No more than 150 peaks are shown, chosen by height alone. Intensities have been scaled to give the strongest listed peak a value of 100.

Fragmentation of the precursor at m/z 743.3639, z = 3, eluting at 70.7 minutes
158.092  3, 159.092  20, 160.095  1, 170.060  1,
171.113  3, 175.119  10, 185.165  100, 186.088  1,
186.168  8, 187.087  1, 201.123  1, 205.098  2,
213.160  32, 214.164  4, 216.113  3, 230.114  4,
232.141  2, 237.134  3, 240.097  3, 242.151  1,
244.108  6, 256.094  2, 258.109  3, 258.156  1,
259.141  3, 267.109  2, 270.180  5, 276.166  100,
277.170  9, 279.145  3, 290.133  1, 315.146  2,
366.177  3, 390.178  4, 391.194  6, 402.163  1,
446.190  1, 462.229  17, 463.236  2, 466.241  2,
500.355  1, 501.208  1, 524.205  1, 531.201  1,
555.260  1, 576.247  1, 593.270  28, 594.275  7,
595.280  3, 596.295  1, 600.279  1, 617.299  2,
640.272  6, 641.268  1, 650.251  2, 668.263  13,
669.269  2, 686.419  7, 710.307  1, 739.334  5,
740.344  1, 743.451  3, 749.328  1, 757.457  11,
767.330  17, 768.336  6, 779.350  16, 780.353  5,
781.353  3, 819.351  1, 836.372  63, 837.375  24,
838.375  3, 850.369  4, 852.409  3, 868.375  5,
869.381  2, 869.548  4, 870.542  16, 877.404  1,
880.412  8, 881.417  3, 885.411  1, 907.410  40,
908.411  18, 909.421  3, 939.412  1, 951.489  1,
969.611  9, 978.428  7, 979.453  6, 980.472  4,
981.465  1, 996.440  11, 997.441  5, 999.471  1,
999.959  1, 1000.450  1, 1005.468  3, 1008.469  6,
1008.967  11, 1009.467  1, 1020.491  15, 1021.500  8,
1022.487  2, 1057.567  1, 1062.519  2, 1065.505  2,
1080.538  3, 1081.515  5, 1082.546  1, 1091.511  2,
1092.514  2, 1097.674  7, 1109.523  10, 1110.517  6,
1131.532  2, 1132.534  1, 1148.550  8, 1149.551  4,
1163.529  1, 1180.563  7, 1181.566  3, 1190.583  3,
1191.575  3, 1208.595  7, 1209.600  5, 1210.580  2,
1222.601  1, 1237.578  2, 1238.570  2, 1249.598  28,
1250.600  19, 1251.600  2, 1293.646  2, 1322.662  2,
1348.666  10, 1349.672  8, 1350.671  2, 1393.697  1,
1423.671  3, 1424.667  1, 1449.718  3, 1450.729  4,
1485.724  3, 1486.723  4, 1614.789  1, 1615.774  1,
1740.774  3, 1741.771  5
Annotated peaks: a2 = 185.17; y2 = 276.17; y7 = 836.37; y8 = 907.41; b2 = 213.16; y5 = 593.27; y11 = 1249.60; y7 13C = 837.38; imm W = 159.09; y11 13C = 1250.60; y8 13C = 908.41; y4 = 462.23; y6 = 779.35; y9 = 1020.49; y18++ 13C = 1008.97; y1 = 175.12; y12 = 1348.67; y2 13C = 277.17; y12 13C = 1349.67; y9 13C = 1021.50; a2 13C = 186.17; b8 = 880.41; y10 = 1148.55; y5 13C = 594.28; b11 = 1208.60; y3 = 391.19; y18++ = 1008.47; internal-GW = 244.11; b11 13C = 1209.60; y6 13C = 780.35; b3 = 270.18; y10 13C = 1149.55; y13 13C = 1486.72; b2 13C = 214.16; b14 13C = 1450.73; y6++ = 390.18; internal-TQ = 230.11; b10 = 1080.54; internal-HV = 237.13; y13 = 1485.72; internal-LG = 171.11; b14 = 1449.72; b8 13C = 881.42; y6 13C2 = 781.35; internal-GW-CO = 216.11; b11-H2O = 1190.58; y2-NH3 = 259.14; y1-NH3 = 158.09; y7 13C2 = 838.38; internal-EQ = 258.11; internal-EQ-H2O = 240.10; y5 13C2 = 595.28; internal-EHV = 366.18; y8 13C2 = 909.42; b10-H2O = 1062.52; y12 13C2 = 1350.67; internal-EH = 267.11; y11 13C2 = 1251.60; internal-AGW = 315.15; internal-HVTQ = 466.24; y10-NH3 = 1131.53; y4 13C = 463.24; y18++ 13C2 = 1009.47; y10-NH3 13C = 1132.53; internal-QL = 242.15; imm W 13C = 160.10; y7-NH3 = 819.35; y18-NH3++ = 999.96; y5-NH3 = 576.25; y2-H2O = 258.16; internal-VT = 201.12; internal-GSEQ = 402.16; internal-EQEH = 524.21
ID: VLGSEQEHVTQLAGWMADTR - very strong
Mods: none
Formula: C95H150N28O32S
Calculated monoisotopic mass: 2227.0692 Da
Precursor error: +0.3 ppm
Share of listed intensity explained: 74%
Bonds covered: 15 of 19
Neutral mass: 2227.070 Da
Order not shown by the fragments: V1-L2, S4-E7
Likely co-fragmented peptide: FGGQQVLAGEIIVR (2+), giving b2 = 205.10; y4 = 500.36; b6 = 617.30; y6 = 686.42; y7 = 757.46; y8 = 870.54; y9 = 969.61

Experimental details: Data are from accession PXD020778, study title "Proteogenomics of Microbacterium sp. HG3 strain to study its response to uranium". The sample was prepared from Microbacterium sp. Recorded for this sample: strain: HG3. Proteolysis was carried out with trypsin. For these measurements the instrument was Q Exactive HF.